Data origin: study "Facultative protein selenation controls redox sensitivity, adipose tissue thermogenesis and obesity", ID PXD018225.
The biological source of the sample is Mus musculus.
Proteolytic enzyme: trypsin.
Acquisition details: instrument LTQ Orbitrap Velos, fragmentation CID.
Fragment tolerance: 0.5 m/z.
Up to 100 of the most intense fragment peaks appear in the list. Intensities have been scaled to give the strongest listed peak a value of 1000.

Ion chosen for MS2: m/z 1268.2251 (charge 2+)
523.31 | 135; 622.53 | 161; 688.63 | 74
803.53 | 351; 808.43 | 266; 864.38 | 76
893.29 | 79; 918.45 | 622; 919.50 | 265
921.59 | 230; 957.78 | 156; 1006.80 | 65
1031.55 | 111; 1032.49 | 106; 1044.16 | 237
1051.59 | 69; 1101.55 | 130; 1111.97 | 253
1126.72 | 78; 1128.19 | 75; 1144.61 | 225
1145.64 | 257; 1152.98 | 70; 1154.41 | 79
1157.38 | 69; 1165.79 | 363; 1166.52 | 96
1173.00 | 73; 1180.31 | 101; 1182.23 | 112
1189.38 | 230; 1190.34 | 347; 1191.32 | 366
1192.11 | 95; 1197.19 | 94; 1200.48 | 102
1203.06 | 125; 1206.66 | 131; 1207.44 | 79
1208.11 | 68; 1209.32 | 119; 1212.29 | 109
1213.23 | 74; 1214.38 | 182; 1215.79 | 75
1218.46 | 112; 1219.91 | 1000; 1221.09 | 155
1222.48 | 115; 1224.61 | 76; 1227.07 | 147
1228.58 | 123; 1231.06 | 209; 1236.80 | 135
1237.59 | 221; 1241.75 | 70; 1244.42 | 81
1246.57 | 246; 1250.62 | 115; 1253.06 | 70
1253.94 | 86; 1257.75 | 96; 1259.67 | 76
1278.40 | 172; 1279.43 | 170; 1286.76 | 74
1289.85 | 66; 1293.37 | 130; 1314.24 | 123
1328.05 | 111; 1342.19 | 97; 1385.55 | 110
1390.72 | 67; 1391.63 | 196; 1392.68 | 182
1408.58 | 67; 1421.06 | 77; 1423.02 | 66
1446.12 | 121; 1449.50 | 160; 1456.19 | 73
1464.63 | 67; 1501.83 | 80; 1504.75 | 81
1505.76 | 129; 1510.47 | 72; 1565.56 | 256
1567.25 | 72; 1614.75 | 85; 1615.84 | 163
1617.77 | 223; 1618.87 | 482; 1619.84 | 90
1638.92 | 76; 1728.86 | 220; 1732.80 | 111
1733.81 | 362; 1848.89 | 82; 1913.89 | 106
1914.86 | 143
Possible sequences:
* (+229.16)-TK(+229.16)DDIIIC(+125.05)EIGEVFK(+229.16), probability 99%
Modifications: a TMT 6/10/11-plex tag on the N-terminus, a TMT 6/10/11-plex tag on K2, N-ethylmaleimide on C8 and a TMT 6/10/11-plex tag on K15; Chemical formula: C107[13C]12H194N21[15N]3O33S; Calculated monoisotopic mass: 2534.4274 Da; Error: +3.2 ppm; Explained intensity: 23%; Source protein: Sorting and assembly machinery component 50 homolog (Samm50, Q8BGH2); Protein positions: 58-72; Stretches of unproven order: T1-D3, C8-E9, G11-E12, F14-K15
Marked peaks:
m/z 523.31: y2
m/z 808.43: y5
m/z 921.59: y6
m/z 1391.63: y9
m/z 1504.75: y10
m/z 1617.77: y11
m/z 1732.80: y12
m/z 803.53: b3
m/z 918.45: b4
m/z 1031.55: b5
m/z 1144.61: b6
m/z 1257.75: b7
m/z 1614.75: b9
m/z 864.38: b10(2+)
m/z 1913.89: b12
m/z 1126.72: b6-H2O
m/z 919.50: b4 13C
m/z 1392.68: y9 13C
m/z 1914.86: b12 13C